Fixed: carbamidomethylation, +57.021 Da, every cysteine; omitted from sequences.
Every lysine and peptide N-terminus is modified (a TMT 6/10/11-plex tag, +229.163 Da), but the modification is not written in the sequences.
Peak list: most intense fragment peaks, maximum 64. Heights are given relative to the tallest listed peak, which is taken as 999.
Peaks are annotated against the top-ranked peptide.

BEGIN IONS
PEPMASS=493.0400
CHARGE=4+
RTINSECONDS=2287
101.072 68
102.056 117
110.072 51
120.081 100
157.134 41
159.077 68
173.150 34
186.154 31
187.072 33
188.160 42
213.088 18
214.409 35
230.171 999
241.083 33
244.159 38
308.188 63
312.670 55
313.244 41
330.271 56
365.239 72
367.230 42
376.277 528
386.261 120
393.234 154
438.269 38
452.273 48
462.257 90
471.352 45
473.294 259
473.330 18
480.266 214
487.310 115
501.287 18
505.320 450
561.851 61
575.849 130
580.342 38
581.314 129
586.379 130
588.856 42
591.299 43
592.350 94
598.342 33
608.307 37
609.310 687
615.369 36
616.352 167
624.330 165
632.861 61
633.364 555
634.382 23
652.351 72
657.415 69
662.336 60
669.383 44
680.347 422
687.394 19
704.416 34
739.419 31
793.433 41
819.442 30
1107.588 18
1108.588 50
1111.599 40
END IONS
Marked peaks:
  376.277 y1
  505.320 y2
  704.416 y4
  819.442 y5
  588.856 y6++
  393.234 b1
  480.266 b2
  609.310 b3
  680.347 b4
  793.433 b5
  575.849 b6++
  633.364 b7++
  487.310 y2-H2O
  244.159 y2-H2O++
  615.369 y3-H2O
  616.352 y3-NH3
  308.188 y3-H2O++
  687.394 y4-NH3
  580.342 y6-NH3++
  462.257 b2-H2O
  591.299 b3-H2O
  662.336 b4-H2O
  365.239 a1
  452.273 a2
  581.314 a3
  652.351 a4
  159.077 internal DA-CO
  187.072 internal DA
  471.352 internal LK
  473.294 internal KD
  586.379 internal LKD
  657.415 internal ALKD
  101.072 immonium Q
  102.056 immonium E
  230.171 tag ion
Suggested sequence: YSEALKDAQEK
Match confidence: very high
Chemical formula: C79[13C]12H148N17[15N]3O27
Monoisotopic mass: 1968.1136 Da
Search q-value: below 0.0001
Order not fixed by the main ion series: A8-Q9

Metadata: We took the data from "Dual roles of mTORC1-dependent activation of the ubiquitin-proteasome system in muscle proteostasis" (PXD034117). Species sampled: Mus musculus. The sample: material: skeletal muscle. Protease for the digest: trypsin. Data were collected on Q Exactive HF.